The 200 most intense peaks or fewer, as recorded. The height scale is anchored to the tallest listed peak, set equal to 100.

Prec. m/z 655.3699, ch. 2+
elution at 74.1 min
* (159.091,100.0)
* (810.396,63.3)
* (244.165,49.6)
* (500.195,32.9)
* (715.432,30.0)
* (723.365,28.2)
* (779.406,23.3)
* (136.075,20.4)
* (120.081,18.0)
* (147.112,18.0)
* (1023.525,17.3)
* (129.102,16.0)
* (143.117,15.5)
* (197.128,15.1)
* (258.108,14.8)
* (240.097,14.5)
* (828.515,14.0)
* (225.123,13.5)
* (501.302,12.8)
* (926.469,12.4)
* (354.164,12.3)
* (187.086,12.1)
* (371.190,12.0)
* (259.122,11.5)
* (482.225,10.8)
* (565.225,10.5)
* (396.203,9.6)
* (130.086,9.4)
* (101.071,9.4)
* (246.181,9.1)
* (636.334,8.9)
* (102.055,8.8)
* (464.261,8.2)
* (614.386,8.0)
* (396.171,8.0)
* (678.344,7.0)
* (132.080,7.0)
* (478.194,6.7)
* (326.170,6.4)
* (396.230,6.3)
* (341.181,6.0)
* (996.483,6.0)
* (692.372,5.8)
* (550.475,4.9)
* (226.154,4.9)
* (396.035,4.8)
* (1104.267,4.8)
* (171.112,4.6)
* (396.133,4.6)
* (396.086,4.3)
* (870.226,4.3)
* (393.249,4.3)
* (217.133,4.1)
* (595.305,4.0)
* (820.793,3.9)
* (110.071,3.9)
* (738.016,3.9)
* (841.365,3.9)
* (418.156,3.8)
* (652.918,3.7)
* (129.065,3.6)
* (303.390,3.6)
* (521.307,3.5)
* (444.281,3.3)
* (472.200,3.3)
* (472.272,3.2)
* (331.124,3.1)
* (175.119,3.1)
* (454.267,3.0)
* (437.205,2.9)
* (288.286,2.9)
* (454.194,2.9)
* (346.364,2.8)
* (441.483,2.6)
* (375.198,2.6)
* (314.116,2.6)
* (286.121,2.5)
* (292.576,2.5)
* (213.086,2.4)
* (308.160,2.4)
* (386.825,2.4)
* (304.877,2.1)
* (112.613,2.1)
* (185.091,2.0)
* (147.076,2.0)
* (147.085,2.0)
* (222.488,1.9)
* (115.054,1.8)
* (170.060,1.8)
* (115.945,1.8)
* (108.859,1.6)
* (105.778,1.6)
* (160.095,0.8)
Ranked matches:
- (pyro)-QLEQITLGSIPK (99%)
Modified residues: cyclisation to pyroglutamate on the N-terminus
Molecular formula: C59H100N14O19
Calculated monoisotopic mass: 1308.7289 Da
Error: -2.8 ppm
Protein: DDHD domain-containing protein (A0A5K4FFE9)
Location: 502-513
Protein's organism: Schistosoma mansoni
Observed mass: 1308.725 Da
Order not shown by the fragments: Q1-L2, S9-I10
Peak annotations:
147.112	y1
244.165	y2
444.281	y4
501.302	y5
614.386	y6
715.432	y7
828.515	y8
225.123	b2
354.164	b3
482.225	b4
595.305	b5
129.102	y1-H2O
130.086	y1-NH3
226.154	y2-H2O
678.344	b6-H2O
197.128	a2
326.170	a3
371.190	LEQ internal
101.071	Imm-Q
102.055	Imm-E
Likely also present: GIDPFSLDAFAR (2+), giving b2 171.112, y1 175.119, y4 464.261, y6 692.372, y7 779.406, y8 926.469, y9 1023.525

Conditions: The sample was obtained from Schistosoma mansoni. Sample details: material: esophageal fragment of adult worm; time: adult, 45 days after mouse infection. Enzymatic digestion was performed using trypsin. Acquisition was done on Q Exactive HF.